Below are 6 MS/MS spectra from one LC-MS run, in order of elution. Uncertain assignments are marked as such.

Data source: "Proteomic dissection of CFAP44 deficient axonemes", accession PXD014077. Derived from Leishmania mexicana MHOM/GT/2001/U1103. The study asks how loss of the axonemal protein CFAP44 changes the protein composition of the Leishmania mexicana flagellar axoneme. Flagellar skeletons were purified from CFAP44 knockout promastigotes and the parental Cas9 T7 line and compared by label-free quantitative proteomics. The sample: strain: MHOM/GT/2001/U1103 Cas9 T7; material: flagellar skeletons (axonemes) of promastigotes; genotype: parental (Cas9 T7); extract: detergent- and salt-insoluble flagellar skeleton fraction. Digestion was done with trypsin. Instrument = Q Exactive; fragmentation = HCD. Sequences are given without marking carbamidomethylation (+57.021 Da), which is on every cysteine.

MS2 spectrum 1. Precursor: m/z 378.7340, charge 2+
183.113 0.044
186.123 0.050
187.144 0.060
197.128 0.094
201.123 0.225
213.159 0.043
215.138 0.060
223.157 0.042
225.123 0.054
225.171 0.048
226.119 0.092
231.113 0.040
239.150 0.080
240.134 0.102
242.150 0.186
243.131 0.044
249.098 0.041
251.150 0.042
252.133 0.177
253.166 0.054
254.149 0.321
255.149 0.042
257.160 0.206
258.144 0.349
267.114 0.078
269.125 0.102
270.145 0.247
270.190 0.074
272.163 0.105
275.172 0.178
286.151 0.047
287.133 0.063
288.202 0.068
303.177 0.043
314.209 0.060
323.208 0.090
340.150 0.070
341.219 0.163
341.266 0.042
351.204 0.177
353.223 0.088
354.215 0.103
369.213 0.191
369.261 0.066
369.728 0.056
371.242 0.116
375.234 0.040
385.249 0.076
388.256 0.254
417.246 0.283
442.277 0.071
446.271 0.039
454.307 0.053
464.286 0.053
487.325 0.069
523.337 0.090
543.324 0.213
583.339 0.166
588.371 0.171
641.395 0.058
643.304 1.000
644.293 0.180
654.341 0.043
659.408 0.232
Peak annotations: 242.15: a3; 252.13: b3-H2O; 257.16: y2-H2O; 258.14: y2-NH3; 270.15: b3; 275.17: y2; 314.21: internal-TVL; 341.22: a4; 351.20: b4-H2O; 369.21: b4; 369.73: prec-H2O++; 388.26: y3; 464.29: b5-H2O; 487.33: y4; 588.37: y5; 641.40: y6-H2O; 659.41: y6
Sequence: PATVLQK (90%)
Residues the ladder does not order: Q6-K7

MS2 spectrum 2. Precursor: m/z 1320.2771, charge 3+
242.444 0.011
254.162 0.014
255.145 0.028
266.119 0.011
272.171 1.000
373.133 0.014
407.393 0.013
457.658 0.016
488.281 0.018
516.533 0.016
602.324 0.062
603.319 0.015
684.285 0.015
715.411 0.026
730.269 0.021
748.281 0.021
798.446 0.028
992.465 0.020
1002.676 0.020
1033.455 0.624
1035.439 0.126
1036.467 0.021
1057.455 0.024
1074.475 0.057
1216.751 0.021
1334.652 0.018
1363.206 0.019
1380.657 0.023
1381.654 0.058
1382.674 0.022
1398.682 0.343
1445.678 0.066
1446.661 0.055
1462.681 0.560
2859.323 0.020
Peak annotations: no assignments
Sequence: no confident match

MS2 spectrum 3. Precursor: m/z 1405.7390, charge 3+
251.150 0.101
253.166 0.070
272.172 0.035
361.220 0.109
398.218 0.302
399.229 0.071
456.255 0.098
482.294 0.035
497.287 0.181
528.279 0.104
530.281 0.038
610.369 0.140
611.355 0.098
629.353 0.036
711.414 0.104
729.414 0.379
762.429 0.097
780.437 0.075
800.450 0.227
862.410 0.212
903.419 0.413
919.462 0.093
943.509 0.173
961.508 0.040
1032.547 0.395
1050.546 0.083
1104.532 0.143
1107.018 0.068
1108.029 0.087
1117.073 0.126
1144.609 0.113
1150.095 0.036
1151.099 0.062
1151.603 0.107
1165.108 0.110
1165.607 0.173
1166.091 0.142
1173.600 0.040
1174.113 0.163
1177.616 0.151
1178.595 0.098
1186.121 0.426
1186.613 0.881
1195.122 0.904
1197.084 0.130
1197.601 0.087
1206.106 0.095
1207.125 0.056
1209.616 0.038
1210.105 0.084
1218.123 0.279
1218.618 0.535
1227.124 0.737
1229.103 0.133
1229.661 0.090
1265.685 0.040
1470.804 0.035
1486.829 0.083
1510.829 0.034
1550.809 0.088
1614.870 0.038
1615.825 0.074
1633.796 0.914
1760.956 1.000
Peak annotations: no assignments
Sequence: no peptide assigned

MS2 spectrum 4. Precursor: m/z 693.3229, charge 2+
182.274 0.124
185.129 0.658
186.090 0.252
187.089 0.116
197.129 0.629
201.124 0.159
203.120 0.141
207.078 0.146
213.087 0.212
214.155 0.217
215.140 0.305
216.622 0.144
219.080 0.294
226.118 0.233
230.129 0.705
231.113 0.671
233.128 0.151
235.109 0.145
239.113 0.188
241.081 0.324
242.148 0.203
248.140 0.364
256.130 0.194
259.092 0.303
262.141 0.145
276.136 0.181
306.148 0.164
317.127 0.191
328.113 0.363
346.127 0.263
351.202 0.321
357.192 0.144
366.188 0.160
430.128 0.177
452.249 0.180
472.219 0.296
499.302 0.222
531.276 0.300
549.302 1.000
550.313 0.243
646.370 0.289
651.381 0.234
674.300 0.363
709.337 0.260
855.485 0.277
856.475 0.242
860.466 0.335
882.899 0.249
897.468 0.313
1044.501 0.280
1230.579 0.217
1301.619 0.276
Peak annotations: no assignments
Sequence: no confident match

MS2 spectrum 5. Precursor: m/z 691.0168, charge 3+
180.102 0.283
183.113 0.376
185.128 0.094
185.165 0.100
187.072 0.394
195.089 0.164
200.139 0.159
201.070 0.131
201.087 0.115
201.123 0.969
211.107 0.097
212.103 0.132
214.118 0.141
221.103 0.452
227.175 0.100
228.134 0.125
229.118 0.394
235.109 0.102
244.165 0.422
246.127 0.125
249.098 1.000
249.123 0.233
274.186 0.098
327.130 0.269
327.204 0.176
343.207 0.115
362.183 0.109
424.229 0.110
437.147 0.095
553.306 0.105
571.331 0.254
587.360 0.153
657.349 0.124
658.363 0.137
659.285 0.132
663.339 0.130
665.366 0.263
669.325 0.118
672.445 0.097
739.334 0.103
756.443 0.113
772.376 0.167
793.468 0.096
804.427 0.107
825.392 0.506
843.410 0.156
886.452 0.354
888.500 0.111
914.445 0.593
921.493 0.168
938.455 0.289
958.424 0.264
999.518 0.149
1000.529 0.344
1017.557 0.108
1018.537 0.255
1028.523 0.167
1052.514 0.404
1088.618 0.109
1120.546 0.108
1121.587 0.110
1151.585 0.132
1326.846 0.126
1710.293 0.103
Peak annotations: no assignments
Sequence: unknown

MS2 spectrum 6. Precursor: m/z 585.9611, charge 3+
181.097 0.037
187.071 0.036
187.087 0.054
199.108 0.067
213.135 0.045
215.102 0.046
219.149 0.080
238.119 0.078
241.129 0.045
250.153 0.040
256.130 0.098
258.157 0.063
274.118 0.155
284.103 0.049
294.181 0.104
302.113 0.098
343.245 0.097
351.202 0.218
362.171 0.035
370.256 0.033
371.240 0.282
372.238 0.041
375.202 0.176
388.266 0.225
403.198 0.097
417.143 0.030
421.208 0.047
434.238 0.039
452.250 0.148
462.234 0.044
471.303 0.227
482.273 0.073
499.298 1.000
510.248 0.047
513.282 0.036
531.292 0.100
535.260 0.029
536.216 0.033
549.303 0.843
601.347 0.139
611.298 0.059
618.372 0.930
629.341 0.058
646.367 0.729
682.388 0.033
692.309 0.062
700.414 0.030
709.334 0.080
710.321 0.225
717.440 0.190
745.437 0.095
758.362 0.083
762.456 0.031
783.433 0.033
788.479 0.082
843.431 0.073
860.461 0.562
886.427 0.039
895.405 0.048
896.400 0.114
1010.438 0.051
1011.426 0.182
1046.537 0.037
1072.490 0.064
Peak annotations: no assignments
Sequence: no reliable match